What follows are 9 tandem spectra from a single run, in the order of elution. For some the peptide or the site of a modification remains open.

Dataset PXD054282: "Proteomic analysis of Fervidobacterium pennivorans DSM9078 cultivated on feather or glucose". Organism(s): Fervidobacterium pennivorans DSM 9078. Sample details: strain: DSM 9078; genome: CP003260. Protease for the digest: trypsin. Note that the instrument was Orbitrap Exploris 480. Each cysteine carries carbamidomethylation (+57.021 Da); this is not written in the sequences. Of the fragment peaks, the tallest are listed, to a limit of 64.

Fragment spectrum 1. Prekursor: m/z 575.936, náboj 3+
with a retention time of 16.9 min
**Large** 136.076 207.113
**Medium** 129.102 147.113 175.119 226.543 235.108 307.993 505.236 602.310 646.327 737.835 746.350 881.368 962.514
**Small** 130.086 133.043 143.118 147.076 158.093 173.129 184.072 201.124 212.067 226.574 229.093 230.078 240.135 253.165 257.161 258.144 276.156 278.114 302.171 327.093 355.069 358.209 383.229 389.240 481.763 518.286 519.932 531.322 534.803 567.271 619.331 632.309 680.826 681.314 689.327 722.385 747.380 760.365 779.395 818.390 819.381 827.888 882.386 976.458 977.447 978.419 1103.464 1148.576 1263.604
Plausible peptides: {"AYNNDGESQKTELEK": "99%"}
Neutral mass: 1724.786 Da
Fragment matches: y1-H2O (129.10), y1-NH3 (130.09), imm. Y (136.08), y1 (147.11), a2 (207.11), int. NN (229.09), int. ND (230.08), b2 (235.11), int. QK (257.16), y2-H2O (258.14), y2 (276.16), int. YN (278.11), int. QKT (358.21), y3 (389.24), y8++ (481.76), y4 (518.29), y5-NH3 (602.31), y5 (619.33), y11++ (632.31), y12-NH3++ (680.83), y12++ (689.33), y13-NH3++ (737.84), y13++ (746.35), y14-NH3++ (819.38), y14++ (827.89), y8 (962.51), y10 (1148.58), y11 (1263.60)

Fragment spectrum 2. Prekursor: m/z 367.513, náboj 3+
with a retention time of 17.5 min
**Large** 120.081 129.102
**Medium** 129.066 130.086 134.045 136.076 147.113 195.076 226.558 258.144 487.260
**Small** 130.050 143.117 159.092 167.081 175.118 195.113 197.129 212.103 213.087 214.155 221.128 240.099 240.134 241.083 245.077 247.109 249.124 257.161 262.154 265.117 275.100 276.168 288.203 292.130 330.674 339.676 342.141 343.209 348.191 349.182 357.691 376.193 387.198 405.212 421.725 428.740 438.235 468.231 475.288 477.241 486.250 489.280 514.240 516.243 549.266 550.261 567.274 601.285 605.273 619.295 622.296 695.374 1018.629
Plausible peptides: {"EEFKEYQK": "99%"}
Neutral mass: 1099.517 Da
Fragment matches: imm. F (120.08), y1-H2O (129.10), y1-NH3 (130.09), imm. Y (136.08), y1 (147.11), b2-H2O (241.08), y2-H2O (257.16), y2-NH3 (258.14), y5-NH3++ (339.68), y5++ (348.19), int. EFK (405.21), y6++ (421.73), y3 (438.24), y7-H2O++ (477.24), y7++ (486.25), b4-H2O (516.24), y4-H2O (549.27), y4-NH3 (550.26), y4 (567.27), y5 (695.37)

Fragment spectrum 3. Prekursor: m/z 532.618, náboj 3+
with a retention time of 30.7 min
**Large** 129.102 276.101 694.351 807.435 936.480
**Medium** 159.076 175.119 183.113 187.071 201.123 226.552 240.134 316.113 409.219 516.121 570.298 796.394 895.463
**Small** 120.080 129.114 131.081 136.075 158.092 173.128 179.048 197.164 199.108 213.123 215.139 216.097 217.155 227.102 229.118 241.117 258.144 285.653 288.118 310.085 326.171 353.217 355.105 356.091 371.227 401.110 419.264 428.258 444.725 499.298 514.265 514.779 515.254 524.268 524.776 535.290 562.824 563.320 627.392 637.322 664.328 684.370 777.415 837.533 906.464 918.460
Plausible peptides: {"EVENTGEPIKAPVGR": "90%"}
Neutral mass: 1594.832 Da
Fragment matches: imm. R (129.11), y1-NH3 (158.09), y1 (175.12), a2 (201.12), b2 (229.12), y8++ (419.26), y4 (428.26), y5 (499.30), y11++ (562.82), y11++ isotope (563.32), y6 (627.39), y13++ (684.37), y8 (837.53)

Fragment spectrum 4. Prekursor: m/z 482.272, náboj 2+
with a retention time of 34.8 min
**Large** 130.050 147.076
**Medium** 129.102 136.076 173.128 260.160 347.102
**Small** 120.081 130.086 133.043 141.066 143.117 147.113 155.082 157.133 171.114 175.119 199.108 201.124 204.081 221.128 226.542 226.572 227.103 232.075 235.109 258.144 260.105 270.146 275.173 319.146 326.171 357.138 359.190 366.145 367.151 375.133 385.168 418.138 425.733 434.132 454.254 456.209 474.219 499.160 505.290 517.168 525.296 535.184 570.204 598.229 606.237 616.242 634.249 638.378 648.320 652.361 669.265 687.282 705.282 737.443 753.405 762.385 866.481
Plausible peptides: {"PEVIAAAHR": "90%"}
Neutral mass: 962.529 Da
Fragment matches: y1 (175.12), a2 (199.11), b2 (227.10), b3 (326.17), y4 (454.25), y5 (525.30), y6 (638.38), b7 (652.36), y7 (737.44), y8 (866.48)

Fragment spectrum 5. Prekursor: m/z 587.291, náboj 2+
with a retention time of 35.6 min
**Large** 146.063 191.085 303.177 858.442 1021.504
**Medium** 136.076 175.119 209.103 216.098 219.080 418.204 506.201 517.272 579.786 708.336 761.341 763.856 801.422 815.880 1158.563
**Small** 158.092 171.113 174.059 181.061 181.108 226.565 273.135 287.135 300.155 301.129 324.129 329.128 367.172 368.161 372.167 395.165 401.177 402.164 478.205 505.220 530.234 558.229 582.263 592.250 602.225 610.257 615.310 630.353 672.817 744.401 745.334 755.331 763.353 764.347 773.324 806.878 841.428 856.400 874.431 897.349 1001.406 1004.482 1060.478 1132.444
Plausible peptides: {"IGEIGGEDEVR": "75%"}
Neutral mass: 1172.567 Da
Fragment matches: y1-NH3 (158.09), b2 (171.11), y1 (175.12), b3 (300.16), y7-H2O++ (372.17), y7 (761.34), y8 (874.43)

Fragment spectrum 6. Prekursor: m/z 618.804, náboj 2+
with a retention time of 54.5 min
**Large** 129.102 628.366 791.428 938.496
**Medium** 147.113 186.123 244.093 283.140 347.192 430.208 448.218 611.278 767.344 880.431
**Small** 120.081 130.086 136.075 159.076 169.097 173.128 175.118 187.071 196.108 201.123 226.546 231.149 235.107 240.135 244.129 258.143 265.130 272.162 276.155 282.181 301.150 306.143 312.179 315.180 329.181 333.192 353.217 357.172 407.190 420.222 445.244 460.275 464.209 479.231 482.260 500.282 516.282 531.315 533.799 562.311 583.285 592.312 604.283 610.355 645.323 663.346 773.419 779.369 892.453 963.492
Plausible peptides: {"DAGLLYYEHR": "85%"}
Neutral mass: 1235.593 Da
Fragment matches: imm. Y (136.08), a2 (159.08), y1 (175.12), b2 (187.07), b3 (244.09), y2 (312.18), y4 (604.28), y5 (767.34), y6 (880.43)

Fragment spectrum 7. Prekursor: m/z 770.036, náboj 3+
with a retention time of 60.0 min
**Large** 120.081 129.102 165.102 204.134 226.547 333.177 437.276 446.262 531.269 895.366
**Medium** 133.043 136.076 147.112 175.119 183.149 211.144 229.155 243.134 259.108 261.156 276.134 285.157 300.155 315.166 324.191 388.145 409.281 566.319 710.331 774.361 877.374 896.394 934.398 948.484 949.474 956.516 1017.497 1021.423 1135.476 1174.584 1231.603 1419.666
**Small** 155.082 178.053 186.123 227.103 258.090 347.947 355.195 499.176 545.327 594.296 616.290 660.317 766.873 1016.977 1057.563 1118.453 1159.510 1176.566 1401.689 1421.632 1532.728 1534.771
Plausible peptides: {"FQSENGIIGMGPEPEKGFENK": "90%"}
Neutral mass: 2307.086 Da
Fragment matches: imm. F (120.08), y1-H2O (129.10), y1 (147.11), b2-NH3 (259.11), y2 (261.16), b2 (276.13), int. NGI (285.16), int. EKG (315.17), int. PEK (355.20), int. SENG (388.15), y5 (594.30), y11++ (616.29), y13++ (710.33), y14++ (766.87), y8 (948.48), y19++ (1016.98), y10 (1174.58), y11 (1231.60), y13 (1419.67), y14 (1532.73)

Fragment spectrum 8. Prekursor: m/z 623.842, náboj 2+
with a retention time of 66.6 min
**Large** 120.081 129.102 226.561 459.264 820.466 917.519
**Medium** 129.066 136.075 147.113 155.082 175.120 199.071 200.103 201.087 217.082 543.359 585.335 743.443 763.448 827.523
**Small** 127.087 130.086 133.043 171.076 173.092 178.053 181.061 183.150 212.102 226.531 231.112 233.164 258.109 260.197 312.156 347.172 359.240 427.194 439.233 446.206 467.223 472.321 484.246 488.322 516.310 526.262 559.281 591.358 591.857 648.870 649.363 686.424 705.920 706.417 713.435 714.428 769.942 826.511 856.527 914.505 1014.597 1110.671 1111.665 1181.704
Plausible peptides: {"ESIPGGYAIALR": "99%"}
Neutral mass: 1245.669 Da
Fragment matches: int. PG-CO (127.09), imm. Y (136.08), int. PG (155.08), y1 (175.12), b2-H2O (199.07), int. PGG (212.10), b2 (217.08), b3-H2O (312.16), y3 (359.24), int. PGGYA (446.21), y9++ (459.26), y4 (472.32), b5 (484.25), y5 (543.36), y6 (706.42), y7 (763.45), y8 (820.47), y9 (917.52)

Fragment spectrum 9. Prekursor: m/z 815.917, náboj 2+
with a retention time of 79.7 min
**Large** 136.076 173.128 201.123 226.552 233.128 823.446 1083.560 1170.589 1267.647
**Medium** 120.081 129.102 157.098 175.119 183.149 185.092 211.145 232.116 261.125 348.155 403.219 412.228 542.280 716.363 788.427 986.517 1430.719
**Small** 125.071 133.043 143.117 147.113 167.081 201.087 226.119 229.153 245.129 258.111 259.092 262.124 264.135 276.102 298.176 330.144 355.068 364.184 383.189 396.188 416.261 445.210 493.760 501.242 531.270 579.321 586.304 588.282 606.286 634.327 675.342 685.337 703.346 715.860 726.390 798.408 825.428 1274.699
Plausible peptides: {"TVYPSPYPFYGAIR": "99%"}
Neutral mass: 1629.819 Da
Fragment matches: imm. F (120.08), imm. Y (136.08), int. PS-CO (157.10), int. PS-H2O (167.08), a2 (173.13), y1 (175.12), int. PS (185.09), b2 (201.12), int. YP-CO (233.13), int. PF (245.13), int. YP (261.13), int. YPS-H2O (330.14), int. YPS (348.16), b3 (364.18), y7++ (412.23), y4 (416.26), int. YPSP (445.21), y8++ (493.76), y9++ (542.28), y5 (579.32), y11++ (634.33), y12++ (715.86), y12++ isotope (716.36), y6 (726.39), y7 (823.45), y8 (986.52), y9 (1083.56), y10 (1170.59), y11 (1267.65), y12 (1430.72)